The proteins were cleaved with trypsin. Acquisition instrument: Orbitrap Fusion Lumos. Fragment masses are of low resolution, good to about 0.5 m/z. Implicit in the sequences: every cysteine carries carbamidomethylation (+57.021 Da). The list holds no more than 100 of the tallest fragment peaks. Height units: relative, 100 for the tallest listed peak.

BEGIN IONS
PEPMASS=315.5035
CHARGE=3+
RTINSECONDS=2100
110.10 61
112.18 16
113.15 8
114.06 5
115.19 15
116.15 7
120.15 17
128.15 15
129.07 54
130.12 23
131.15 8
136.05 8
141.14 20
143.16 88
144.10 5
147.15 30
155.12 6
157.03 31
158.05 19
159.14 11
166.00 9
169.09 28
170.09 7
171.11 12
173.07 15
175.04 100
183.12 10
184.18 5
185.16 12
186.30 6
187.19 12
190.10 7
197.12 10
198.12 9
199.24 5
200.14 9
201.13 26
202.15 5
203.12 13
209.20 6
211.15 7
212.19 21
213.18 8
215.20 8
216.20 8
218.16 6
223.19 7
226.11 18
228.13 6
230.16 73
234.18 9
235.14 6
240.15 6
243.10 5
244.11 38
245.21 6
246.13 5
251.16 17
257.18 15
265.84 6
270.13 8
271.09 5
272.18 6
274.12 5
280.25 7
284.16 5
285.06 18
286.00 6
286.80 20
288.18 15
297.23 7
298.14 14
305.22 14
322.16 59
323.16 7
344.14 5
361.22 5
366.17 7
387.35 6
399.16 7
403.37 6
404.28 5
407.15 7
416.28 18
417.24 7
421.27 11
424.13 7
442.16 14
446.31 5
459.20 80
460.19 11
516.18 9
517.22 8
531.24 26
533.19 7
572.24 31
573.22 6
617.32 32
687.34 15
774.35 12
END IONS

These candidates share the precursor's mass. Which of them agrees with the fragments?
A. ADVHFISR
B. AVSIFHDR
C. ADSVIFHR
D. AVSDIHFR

Final answer: D, AVSDIHFR.

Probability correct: 0.99
Fragment assignments:
  175.04 y(1)
  322.16 y(2)
  459.20 y(3)
  572.24 y(4)
  286.80 y(4)++
  687.34 y(5)
  344.14 y(5)++
  774.35 y(6)
  171.11 b(2)
  187.19 b(4)++
  244.11 b(5)++
  157.03 y(1)-H2O
  442.16 y(3)-NH3
  143.16 a(2)
  230.16 a(3) or y(3)++
  110.10 immonium H
  120.15 immonium F
  460.19 y(3) M+1
  573.22 y(4) M+1